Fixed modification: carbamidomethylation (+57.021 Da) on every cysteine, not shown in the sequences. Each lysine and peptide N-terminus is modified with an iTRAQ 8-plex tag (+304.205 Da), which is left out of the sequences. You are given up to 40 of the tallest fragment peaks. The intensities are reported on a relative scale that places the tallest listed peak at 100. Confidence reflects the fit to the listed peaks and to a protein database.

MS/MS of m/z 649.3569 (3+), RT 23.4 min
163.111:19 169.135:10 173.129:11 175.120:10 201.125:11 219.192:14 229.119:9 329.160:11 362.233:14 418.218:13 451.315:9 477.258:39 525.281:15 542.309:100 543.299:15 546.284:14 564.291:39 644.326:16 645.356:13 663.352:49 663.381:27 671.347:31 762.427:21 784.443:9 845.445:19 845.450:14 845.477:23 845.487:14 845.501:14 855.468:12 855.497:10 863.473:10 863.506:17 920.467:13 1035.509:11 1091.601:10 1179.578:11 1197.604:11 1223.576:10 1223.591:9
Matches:
1. GN(+0.98)SVVTVEALEPVNRG (prob. 0.99)
Error: +3.4 ppm | Intensity explained: 61% | Cleavages seen: 10 of 15 | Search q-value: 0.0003 | Protein: Small nuclear ribonucleoprotein G (Ahy_A06g030616, A0A445CWU1) | Location: 64-79 | Observed mass: 1945.049 Da | Order not fixed by the main ion series: V7-E8, P12-G16
Fragment annotation: [(542.309, "y5"), (671.347, "y6"), (784.443, "y7"), (855.468, "y8"), (362.233, "b1"), (477.258, "b2"), (564.291, "b3"), (663.352, "b4"), (762.427, "b5"), (863.473, "b6"), (1091.601, "b8"), (329.160, "y3-NH3"), (525.281, "y5-NH3"), (546.284, "b3-H2O"), (645.356, "b4-H2O"), (845.477, "b6-H2O"), (173.129, "VT-CO internal"), (201.125, "VT internal"), (229.119, "VE internal")]

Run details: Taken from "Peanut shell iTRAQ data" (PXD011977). The biological material was derived from Arachis hypogaea. The proteins underwent trypsin digestion. For these measurements the instrument was TripleTOF 5600.